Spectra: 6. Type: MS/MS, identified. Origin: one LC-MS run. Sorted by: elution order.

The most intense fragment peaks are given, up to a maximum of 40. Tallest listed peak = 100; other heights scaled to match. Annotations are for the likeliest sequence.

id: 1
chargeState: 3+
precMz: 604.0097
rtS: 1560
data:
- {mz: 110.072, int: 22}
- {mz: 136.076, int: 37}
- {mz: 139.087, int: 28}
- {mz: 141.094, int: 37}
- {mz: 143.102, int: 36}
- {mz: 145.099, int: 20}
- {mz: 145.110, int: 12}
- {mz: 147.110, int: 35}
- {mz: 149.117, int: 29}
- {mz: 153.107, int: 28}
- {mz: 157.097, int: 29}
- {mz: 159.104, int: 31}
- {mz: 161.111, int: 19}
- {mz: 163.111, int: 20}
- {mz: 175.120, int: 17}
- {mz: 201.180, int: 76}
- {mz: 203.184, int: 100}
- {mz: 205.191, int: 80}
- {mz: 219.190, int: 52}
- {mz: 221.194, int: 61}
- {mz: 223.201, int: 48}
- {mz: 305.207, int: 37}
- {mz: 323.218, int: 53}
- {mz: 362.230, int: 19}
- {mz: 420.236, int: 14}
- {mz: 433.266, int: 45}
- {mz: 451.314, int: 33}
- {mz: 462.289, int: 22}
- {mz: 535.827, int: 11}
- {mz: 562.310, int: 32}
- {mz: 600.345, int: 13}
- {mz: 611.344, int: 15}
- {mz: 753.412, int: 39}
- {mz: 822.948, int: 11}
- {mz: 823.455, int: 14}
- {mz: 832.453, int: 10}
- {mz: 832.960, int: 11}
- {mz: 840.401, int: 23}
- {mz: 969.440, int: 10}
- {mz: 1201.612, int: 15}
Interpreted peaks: y1+ +K(+304.21) 451.31, y2+ +C(+57.02) 611.34, b1+ +(+304.21)-G 362.23, b3++ +K(+304.21)E 462.29, b4++ +F 535.83, b5++ +E 600.35
Plausible peptides:
1) (+304.21)-GK(+304.21)EFEC(+57.02)K(+304.21), 90%
Explained intensity: 9%

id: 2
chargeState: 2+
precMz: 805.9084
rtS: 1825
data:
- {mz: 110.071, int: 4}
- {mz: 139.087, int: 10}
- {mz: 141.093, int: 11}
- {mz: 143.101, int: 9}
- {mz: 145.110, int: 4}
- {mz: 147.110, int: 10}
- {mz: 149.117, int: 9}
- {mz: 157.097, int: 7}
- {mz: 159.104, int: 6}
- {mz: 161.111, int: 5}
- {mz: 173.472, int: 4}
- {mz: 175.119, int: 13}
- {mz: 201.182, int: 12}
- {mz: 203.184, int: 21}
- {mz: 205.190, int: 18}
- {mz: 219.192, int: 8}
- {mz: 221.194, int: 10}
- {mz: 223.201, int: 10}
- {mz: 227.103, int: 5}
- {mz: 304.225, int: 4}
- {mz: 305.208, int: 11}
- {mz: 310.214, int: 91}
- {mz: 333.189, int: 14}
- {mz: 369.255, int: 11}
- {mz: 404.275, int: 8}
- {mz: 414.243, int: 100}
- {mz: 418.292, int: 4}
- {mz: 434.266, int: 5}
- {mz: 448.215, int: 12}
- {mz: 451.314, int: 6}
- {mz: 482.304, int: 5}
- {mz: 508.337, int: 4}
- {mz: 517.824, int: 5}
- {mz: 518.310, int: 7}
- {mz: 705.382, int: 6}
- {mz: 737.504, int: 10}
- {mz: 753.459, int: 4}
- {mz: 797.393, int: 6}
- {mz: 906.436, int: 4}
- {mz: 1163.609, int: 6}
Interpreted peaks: y1+ +R 175.12, y3+ +SA 333.19, y4+ +D 448.22, y8+ 906.44, b3+ +(+304.21)-RED 705.38, b7+ 1163.61, parent-NH3++ 797.39
Plausible peptides:
1) (+304.21)-REDMVLDDSAR, 90%
Explained intensity: 12%

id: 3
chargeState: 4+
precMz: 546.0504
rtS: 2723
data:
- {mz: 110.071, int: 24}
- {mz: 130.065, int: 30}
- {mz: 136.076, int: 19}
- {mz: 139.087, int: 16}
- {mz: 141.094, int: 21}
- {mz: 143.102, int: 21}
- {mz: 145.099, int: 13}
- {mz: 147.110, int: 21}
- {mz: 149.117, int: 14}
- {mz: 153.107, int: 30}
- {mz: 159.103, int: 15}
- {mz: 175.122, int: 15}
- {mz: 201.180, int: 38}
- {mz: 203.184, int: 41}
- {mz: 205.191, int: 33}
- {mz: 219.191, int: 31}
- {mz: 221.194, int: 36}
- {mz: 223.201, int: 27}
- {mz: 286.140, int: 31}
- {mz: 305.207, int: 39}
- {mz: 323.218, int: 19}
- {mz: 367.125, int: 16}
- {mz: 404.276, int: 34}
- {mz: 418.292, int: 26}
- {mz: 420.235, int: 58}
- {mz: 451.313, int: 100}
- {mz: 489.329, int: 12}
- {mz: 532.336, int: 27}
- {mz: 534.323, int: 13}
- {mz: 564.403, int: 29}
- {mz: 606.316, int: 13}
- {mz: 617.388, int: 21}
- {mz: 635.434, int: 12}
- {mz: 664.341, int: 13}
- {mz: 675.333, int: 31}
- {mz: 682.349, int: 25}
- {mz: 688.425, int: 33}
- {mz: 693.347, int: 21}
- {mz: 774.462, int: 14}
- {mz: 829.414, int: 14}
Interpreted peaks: y1+ +K(+304.21) 451.31, b1+ +(+304.21)-D 420.24, b2+ +W 606.32, b3+ +S 693.35, b3-H2O+ 675.33
Plausible peptides:
1) (+304.21)-DWSFVDK(+304.21)DEK(+304.21), 90%
Explained intensity: 21%

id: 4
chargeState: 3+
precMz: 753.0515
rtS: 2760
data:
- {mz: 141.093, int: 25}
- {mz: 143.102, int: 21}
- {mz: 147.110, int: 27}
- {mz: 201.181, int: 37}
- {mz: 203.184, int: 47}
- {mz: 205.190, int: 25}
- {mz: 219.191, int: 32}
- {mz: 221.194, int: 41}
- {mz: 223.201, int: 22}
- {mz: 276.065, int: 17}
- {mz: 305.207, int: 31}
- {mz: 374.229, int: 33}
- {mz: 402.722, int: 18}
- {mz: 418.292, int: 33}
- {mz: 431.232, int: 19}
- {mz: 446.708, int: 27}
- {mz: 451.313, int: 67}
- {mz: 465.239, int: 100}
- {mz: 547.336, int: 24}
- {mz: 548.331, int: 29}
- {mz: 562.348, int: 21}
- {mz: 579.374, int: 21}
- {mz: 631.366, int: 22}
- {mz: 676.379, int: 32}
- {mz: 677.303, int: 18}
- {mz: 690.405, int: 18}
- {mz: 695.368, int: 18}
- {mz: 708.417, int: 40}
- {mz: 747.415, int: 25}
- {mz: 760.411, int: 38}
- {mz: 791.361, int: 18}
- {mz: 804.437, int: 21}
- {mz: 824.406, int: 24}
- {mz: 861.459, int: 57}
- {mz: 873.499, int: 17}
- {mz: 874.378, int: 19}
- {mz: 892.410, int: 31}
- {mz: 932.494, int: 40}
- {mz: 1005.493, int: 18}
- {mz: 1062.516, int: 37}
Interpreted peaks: y1+ +K(+304.21) 451.31, y2+ +Q 579.37, y3+ +E 708.42, b1+ +(+304.21)-C(+57.02) 465.24, b4+ +PDN 791.36, b5+ +T 892.41, b6+ +L 1005.49, b7+ +G 1062.52, y2-NH3+ 562.35, y3-H2O+ 690.41
Plausible peptides:
1) (+304.21)-C(+57.02)PDNTLGVDC(+57.02)IEQK(+304.21), 99%
Explained intensity: 31%

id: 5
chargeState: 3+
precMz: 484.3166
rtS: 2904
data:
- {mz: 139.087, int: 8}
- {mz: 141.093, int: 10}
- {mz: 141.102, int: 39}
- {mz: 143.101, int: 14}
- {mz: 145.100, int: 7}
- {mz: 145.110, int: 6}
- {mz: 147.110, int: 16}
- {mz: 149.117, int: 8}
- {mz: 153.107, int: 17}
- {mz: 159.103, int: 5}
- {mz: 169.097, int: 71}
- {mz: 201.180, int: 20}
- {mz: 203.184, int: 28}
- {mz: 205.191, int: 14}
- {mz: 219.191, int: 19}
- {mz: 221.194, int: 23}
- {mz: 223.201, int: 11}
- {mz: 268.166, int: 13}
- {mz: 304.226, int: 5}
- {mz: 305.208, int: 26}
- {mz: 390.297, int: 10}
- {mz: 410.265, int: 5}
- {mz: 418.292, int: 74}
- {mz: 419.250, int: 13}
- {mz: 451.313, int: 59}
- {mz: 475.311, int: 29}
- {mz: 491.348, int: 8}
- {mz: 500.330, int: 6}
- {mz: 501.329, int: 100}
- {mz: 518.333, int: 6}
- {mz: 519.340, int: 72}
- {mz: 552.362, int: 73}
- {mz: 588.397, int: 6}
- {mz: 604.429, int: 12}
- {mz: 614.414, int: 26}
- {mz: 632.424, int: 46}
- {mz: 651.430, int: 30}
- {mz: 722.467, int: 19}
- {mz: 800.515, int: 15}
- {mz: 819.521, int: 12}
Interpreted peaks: y1+ +K(+304.21) 451.31, y2+ +T 552.36, y3+ +V 651.43, y4+ +A 722.47, y5+ +P 819.52, y5++ 410.27, b1+ +(+304.21)-L 418.29, b2+ +T 519.34, b3+ +I 632.42, b5+ +PA 800.52, b2-H2O+ 501.33, b3-H2O+ 614.41, a1+ 390.30, a2+ 491.35, a3+ 604.43, int PA-CO 141.10, int PA 169.10, int PAV 268.17
Plausible peptides:
1) (+304.21)-LTIPAVTK(+304.21), 99%
Explained intensity: 70%

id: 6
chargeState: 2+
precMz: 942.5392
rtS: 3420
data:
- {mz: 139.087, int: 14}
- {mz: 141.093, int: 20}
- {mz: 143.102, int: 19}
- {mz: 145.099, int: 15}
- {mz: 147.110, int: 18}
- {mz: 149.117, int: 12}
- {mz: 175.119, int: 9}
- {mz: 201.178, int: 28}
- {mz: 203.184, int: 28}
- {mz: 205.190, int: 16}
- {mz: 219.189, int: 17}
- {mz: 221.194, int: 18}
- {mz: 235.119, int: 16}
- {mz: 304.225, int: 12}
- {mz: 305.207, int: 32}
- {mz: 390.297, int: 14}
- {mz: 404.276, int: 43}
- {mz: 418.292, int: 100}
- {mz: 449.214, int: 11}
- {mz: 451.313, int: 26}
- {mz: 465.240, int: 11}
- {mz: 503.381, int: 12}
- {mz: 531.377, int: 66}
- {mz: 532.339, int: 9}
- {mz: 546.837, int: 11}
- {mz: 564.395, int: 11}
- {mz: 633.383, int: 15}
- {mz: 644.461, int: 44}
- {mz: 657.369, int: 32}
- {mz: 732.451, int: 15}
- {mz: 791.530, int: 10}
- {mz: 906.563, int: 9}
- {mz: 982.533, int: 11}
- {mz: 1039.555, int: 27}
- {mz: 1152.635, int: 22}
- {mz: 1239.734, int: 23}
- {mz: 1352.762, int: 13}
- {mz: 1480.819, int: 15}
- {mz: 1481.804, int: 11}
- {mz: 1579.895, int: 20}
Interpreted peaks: y1+ +R 175.12, y6+ 657.37, y9+ +PVE 982.53, y10+ +G 1039.56, y11+ +L 1152.64, y13+ +TV 1352.76, y14+ +Q 1480.82, b1+ +(+304.21)-V 404.28, b2+ +Q 532.34, b3+ +T 633.38, b4+ +V 732.45
Plausible peptides:
1) (+304.21)-VQTVLGPVEPSQLGR, 99%
Explained intensity: 25%

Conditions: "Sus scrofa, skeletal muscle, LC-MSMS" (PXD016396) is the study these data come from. Sample source (organism): Sus scrofa domesticus. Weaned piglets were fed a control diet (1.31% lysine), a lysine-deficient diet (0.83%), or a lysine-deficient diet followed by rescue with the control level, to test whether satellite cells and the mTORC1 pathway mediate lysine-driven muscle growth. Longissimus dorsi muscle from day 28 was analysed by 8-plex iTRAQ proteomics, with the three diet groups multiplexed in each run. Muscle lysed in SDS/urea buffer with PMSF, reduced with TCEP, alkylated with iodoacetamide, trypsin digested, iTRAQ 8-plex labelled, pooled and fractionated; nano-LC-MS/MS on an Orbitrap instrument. Recorded for this sample: run type: fraction series; strain: Duroc x Landrace x Large White crossbred; material: longissimus dorsi skeletal muscle; multiplexed diets: control (1.31% lysine), lysine deficiency (0.83% lysine), lysine rescue, pooled reference; fraction: 8. Digestion: trypsin. The instrument was Orbitrap Fusion, and the fragmentation method was HCD.